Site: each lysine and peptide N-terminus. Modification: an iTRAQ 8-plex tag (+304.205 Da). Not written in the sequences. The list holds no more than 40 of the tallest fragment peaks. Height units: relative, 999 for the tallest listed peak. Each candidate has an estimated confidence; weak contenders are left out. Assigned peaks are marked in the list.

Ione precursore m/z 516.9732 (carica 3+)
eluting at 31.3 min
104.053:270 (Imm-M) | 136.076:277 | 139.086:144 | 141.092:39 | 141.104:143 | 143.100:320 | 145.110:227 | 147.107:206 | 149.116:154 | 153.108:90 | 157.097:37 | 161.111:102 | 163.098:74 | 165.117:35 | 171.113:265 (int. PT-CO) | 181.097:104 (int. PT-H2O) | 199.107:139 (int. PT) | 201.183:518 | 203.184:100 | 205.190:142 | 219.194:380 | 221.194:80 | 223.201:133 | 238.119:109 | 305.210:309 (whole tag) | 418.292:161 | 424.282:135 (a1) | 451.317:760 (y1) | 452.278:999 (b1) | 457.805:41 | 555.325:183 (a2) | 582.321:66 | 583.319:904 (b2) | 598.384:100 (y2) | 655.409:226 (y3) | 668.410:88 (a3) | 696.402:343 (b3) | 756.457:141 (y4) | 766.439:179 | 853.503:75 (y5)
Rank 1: FMLPTGFK 99%
Modifications: only the fixed ones
Theoretical neutral mass: 1547.8995 Da
Taxon: Acanthochromis polyacanthus
Residues whose order the peaks leave open: none

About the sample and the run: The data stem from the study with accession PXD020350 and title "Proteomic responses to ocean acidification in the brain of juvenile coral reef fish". Sample from Acanthochromis polyacanthus. The sample: material: whole brain; time: juvenile, 5 weeks old; extract: protein, tryptic peptides, SCX fractionated; mixed channels: control and elevated CO2 (short-term, long-term, inter-generational) for sensitive and tolerant parental phenotypes. The protease here was trypsin. Note that the instrument was Q Exactive HF.